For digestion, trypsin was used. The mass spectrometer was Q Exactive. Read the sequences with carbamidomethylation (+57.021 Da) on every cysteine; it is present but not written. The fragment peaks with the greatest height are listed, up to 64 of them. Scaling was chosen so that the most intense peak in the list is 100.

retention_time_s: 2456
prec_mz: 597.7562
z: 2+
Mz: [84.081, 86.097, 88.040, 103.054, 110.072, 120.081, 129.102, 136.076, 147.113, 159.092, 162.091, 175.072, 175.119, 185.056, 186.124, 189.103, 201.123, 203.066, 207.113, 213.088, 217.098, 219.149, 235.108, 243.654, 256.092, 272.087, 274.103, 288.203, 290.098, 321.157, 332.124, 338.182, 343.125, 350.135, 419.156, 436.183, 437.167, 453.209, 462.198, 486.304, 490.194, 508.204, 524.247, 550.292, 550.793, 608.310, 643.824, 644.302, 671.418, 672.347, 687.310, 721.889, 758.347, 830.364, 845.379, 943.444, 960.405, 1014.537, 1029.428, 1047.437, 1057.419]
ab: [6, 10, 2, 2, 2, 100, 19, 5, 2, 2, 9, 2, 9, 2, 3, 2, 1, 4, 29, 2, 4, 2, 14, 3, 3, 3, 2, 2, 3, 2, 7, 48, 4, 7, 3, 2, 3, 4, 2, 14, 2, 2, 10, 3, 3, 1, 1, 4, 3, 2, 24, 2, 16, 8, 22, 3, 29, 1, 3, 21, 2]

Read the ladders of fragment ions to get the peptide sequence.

The precursor's neutral mass is 1193.498 Da, given m/z 597.7562 and charge 2+.

With water plus a proton (19.018) as the starting point, the y ladder from the C-terminus reads:
y1 175.119: +156.101 = R
y2 338.182: +163.063 = Y
y3 453.209: +115.027 = D
y4 524.247: +71.038 = A
y5 687.310: +163.063 = Y
y6 758.347: +71.037 = A
y7 845.379: +87.032 = S
y8 960.405: +115.026 = D
y9 1047.437: +87.032 = S
Step from the final y ion to the whole peptide (MH+): 147.07 = F

With a proton (1.007) as the starting point, the b ladder from the N-terminus reads:
b2 235.108: +234.101 = perhaps A + Y, or F + S, or H + P (order unknown)
b3 350.135: +115.027 = D
b4 437.167: +87.032 = S
b5 508.204: +71.037 = A

Spectrum assigned to FSDSAYADYR (calc. 1193.499 Da).

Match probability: 0.99
Identified fragments: 120.08 = imm F; 338.18 = y2+; 207.11 = a2+; 960.41 = y8+; 687.31 = y5+; 845.38 = y7+; 1047.44 = y9+; 758.35 = y6+; 235.11 = b2+; 524.25 = y4+; 175.12 = y1+; 332.12 = b3-H2O+; 350.14 = b3+; 136.08 = imm Y; 203.07 = SD internal; 217.10 = b2-H2O+; 453.21 = y3+; 256.09 = DSA-H2O internal; 272.09 = SDS-H2O internal; 290.10 = SDS internal; 1029.43 = y9-H2O+; 419.16 = b4-H2O+; 437.17 = b4+; 490.19 = b5-H2O+; 508.20 = b5+; 175.07 = SD-CO internal; 88.04 = imm D; 185.06 = SD-H2O internal; 321.16 = y2-NH3+; 274.10 = DSA internal; 436.18 = y3-NH3+